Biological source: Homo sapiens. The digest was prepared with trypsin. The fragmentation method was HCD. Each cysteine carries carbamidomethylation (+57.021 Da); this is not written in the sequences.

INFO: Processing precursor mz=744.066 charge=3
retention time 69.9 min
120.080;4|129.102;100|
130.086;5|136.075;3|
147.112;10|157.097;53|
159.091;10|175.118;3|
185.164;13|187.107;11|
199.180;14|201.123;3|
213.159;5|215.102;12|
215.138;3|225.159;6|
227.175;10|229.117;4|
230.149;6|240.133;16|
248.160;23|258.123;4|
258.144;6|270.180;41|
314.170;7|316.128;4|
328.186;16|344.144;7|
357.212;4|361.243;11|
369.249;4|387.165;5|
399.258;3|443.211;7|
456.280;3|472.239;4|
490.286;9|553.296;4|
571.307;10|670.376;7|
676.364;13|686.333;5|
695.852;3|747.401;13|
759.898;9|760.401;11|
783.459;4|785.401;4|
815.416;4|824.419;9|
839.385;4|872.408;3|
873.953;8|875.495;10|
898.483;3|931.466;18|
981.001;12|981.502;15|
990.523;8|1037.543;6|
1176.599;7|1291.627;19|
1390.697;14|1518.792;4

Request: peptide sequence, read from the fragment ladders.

Precursor (3+) at m/z 744.066: neutral mass 2229.176 Da.

Starting from water plus a proton (19.018), the y series reads from the C-terminus:
y1 147.112: +128.094 = K
y2 248.160: +101.048 = T
y3 361.243: +113.083 = L/I
y4 490.286: +129.043 = E
y5 676.364: +186.078 = W
y6 747.401: +71.037 = A
y7 875.495: +128.094 = K
y8 990.523: +115.028 = D
y9 1176.599: +186.076 = W
y10 1291.627: +115.028 = D
y11 1390.697: +99.070 = V
y12 1518.792: +128.095 = K
Gap from the last y ion to MH+: 711.39 = residues left unassigned

The b series goes from the N-terminus, and its starting value is a proton (1.007):
b(n) 157.097: +156.090 = tentatively R, or G + V, order unknown
b(n) 270.180: +113.083 = L/I
b(n) 369.249: +99.069 = V

From b 369.249, y 1518.792 and the neutral mass: 343.15 = residues left unassigned

Together the steps give {156.090}LV{343.15}KVDWDKAWELTK, with each open stretch written as its mass. I and L are not distinguished.

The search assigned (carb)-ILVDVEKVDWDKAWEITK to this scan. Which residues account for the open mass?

156.090 Da is (carb)-I, whose residues add up to 156.090.
343.15 Da is DVE, whose residues add up to 343.138.
The whole peptide comes to 2229.168 Da, against 2229.176 measured.

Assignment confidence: 99%
Labelled peaks: 129.10 [a1], 130.09 [y1-NH3], 147.11 [y1], 157.10 [b1], 159.09 [imm. W], 185.16 [internal-LV-CO], 187.11 [internal-VD-CO], 201.12 [internal-VE-CO], 213.16 [internal-LV], 215.10 [internal-VD], 215.14 [internal-IT], 229.12 [internal-VE], 230.15 [y2-H2O], 240.13 [internal-EK-H2O], 248.16 [y2], 258.12 [internal-AW], 258.14 [internal-EK], 270.18 [b2], 314.17 [internal-VDV], 316.13 [internal-WE], 328.19 [internal-LVD], 344.14 [internal-DVE], 357.21 [internal-VEK], 361.24 [y3], 369.25 [b3], 387.17 [internal-AWE], 443.21 [internal-VDVE], 456.28 [internal-VEKV], 472.24 [internal-DVEK], 490.29 [y4], 676.36 [y5], 695.85 [y11²⁺], 747.40 [y6], 759.90 [y12²⁺], 760.40 [y12²⁺ M+1], 815.42 [y13-H2O²⁺], 824.42 [y13²⁺], 873.95 [y14²⁺], 875.50 [y7], 931.47 [y15²⁺], 981.00 [y16²⁺], 981.50 [y16²⁺ M+1], 990.52 [y8], 1037.54 [y17²⁺], 1176.60 [y9], 1291.63 [y10], 1390.70 [y11], 1518.79 [y12]